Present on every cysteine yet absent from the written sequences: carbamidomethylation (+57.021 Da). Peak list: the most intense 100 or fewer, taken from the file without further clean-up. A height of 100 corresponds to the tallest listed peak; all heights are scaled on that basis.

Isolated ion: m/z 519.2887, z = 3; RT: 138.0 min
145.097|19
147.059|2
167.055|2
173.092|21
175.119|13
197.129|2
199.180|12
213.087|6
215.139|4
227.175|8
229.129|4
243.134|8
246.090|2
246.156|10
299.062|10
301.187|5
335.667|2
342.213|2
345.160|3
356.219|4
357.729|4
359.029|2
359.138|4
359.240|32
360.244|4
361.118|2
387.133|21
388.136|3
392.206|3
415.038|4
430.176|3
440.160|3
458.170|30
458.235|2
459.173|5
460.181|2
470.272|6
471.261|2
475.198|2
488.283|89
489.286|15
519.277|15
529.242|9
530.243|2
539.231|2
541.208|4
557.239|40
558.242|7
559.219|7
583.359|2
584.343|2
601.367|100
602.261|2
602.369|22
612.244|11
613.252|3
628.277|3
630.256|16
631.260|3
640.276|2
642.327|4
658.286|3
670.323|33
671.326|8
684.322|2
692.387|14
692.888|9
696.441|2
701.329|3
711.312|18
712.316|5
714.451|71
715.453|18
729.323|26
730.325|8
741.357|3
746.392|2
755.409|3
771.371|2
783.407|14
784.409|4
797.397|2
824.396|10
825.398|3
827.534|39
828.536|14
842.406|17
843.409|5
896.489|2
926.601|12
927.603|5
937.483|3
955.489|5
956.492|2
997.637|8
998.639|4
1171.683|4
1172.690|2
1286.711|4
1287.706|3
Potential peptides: unassigned
Precursor neutral mass: 1554.844 Da

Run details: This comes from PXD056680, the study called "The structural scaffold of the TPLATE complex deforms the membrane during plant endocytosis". organism=Arabidopsis thaliana. Digestion enzyme: trypsin.